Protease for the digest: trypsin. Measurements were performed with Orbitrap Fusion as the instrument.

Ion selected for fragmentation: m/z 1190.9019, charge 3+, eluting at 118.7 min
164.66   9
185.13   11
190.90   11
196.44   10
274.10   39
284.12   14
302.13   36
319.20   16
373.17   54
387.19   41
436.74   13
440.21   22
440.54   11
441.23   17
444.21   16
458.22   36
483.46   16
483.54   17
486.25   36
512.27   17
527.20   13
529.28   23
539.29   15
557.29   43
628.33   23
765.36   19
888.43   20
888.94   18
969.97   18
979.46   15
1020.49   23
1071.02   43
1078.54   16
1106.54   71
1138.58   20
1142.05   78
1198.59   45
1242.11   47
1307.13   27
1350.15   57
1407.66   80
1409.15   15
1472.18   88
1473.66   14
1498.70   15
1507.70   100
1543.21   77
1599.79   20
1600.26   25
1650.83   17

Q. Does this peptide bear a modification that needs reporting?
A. Nope.

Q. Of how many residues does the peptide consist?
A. Residue count: 35.

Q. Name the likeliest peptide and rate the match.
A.
#1 VSDALAAEDSESLAATTYGNIVAVREGDETTDATK, 0.99

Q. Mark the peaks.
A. 185.13 = AL internal, 274.10 = SDA internal, 284.12 = b3-H2O, 302.13 = b3, 319.20 = y3, 373.17 = b4, 387.19 = SDAL internal, 486.25 = b5, 557.29 = b6, 628.33 = b7, 765.36 = y7, 888.43 = y17 2+, 969.97 = y18 2+, 1020.49 = y19 2+, 1071.02 = y20 2+, 1106.54 = y21 2+, 1142.05 = y22 2+, 1198.59 = y23 2+, 1242.11 = y24 2+, 1350.15 = y26 2+, 1407.66 = y27 2+, 1472.18 = y28 2+, 1498.70 = y29-H2O 2+, 1507.70 = y29 2+, 1543.21 = y30 2+

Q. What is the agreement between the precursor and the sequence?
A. Against the calculated m/z of 1190.9025, the error is -0.5 ppm.

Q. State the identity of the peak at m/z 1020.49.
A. The ion y19 2+ gives the peak at m/z 1020.49; it corresponds to the last 19 residues (TYGNIVAVREGDETTDATK), charge 2+.

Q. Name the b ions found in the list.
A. b3, b4, b5, b6 and b7.